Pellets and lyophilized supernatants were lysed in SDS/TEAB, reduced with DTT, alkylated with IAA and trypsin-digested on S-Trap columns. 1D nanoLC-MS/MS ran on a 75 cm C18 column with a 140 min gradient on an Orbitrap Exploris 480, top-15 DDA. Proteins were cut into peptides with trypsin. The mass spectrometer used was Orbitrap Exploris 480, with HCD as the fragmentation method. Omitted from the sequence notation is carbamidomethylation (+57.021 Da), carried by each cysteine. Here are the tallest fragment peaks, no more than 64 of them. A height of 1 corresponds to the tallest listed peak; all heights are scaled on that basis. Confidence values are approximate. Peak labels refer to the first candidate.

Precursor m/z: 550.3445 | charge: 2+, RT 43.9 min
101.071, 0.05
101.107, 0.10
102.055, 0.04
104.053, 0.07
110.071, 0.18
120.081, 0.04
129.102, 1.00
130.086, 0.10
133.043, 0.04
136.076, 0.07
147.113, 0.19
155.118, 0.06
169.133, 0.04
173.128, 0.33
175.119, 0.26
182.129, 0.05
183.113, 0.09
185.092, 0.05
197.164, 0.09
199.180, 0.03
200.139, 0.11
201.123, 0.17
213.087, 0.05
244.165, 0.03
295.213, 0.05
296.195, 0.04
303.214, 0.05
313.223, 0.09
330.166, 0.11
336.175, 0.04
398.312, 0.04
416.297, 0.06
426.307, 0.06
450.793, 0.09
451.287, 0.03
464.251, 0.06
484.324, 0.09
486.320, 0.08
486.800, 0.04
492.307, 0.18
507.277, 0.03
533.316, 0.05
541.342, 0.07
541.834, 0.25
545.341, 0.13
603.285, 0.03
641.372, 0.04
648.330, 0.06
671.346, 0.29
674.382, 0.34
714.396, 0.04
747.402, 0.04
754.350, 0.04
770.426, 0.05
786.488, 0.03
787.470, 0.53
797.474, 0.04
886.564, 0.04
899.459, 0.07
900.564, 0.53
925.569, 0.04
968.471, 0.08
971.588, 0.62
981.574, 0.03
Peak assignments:
ion	m/z
a1	101.107
immonium E	102.055
y1	175.119
b2-H2O	182.129
b2-NH3	183.113
b2	200.139
b3-H2O	295.213
b3-NH3	296.195
y2	303.214
b3	313.223
a4	398.312
y3	416.297
b4	426.307
p-H2O(2+)	541.342
p-NH3(2+)	541.834
y4	545.341
y5	674.382
y6	787.470
b7	797.474
b8	925.569
y8	971.588
Matches: {"KALLEELKR": "99%"}
Theoretical neutral mass: 1098.6761 Da
Error: -1.5 ppm
Bonds covered: 8 of 8